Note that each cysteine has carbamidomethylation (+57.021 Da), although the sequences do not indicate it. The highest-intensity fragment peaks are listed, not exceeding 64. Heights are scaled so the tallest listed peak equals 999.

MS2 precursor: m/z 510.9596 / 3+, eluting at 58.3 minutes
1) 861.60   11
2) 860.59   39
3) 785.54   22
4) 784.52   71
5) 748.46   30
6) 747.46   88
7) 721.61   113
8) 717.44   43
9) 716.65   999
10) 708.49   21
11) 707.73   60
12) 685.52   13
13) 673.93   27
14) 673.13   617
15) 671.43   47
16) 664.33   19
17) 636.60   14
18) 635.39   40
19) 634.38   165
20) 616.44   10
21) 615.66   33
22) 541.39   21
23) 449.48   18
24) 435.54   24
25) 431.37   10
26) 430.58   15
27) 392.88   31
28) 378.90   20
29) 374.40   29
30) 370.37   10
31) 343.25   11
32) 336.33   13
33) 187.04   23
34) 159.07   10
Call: VSDKIQLLENMLK 99%
Precursor mass error: +5.4 ppm
From protein: Phosphoglycerate kinase (PGKS, Q66PT2)
Location: 208-220
Assigned peaks:
1) 861.60   11 y7 M+1
2) 860.59   39 y7
3) 785.54   22 b7 M+1
4) 784.52   71 b7
5) 748.46   30 y6 M+1
6) 747.46   88 y6
7) 721.61   113 n/a
8) 717.44   43 n/a
9) 716.65   999 y12 2+
10) 708.49   21 n/a
11) 707.73   60 n/a
12) 685.52   13 n/a
13) 673.93   27 n/a
14) 673.13   617 y11 2+
15) 671.43   47 b6
16) 664.33   19 n/a
17) 636.60   14 n/a
18) 635.39   40 y5 M+1
19) 634.38   165 y5
20) 616.44   10 n/a
21) 615.66   33 y10 2+
22) 541.39   21 n/a
23) 449.48   18 n/a
24) 435.54   24 n/a
25) 431.37   10 n/a
26) 430.58   15 n/a
27) 392.88   31 b7 2+
28) 378.90   20 n/a
29) 374.40   29 n/a
30) 370.37   10 n/a
31) 343.25   11 n/a
32) 336.33   13 n/a
33) 187.04   23 b2
34) 159.07   10 n/a

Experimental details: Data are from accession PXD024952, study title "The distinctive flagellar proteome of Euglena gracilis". Sample source (organism): Euglena gracilis. Flagella released by ethanol treatment and collected by differential centrifugation; pellicle isolated by sonication and sucrose gradient; whole cell lysate by sonication. Short in-gel SDS-PAGE with tryptic digest; nano LC-MS/MS on Orbitrap Velos Pro. Recorded for this sample: strain: Z1; medium: Hutner's medium; material: flagellar fraction. The proteins underwent trypsin digestion. The spectra come from LTQ Orbitrap Velos, and fragmentation was by CID. Fragments were measured at unit resolution, so match them within 0.5 m/z.